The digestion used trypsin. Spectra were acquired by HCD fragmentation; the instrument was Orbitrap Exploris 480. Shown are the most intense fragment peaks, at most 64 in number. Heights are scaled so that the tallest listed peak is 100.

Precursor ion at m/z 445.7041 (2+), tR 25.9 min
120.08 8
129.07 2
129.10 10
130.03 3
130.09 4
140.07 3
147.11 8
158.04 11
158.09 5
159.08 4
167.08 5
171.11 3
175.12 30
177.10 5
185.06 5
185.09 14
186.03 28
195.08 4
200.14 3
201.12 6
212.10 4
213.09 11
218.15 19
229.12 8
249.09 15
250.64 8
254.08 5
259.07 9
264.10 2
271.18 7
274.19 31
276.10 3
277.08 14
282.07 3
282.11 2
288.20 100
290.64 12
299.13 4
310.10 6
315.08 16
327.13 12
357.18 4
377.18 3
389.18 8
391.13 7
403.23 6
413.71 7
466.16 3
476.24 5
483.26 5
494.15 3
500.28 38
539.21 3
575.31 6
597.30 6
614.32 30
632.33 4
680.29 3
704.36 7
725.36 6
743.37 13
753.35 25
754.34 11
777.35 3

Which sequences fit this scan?
M[+15.9949]ENPDLR, 99%

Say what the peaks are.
[(158.09, "y1-NH3+"), (175.12, "y1+"), (201.12, "internal DL-CO"), (212.10, "internal NP"), (213.09, "b2-CH4SO+"), (229.12, "internal DL"), (249.09, "a2+"), (250.64, "y4++"), (259.07, "b2-H2O+"), (271.18, "y2-NH3+"), (277.08, "b2+"), (288.20, "y2+"), (327.13, "b3-CH4SO+"), (391.13, "b3+"), (403.23, "y3+"), (413.71, "p-CH4SO++"), (483.26, "y4-NH3+"), (500.28, "y4+"), (539.21, "b5-CH4SO+"), (597.30, "y5-NH3+"), (614.32, "y5+"), (725.36, "y6-H2O+"), (743.37, "y6+")]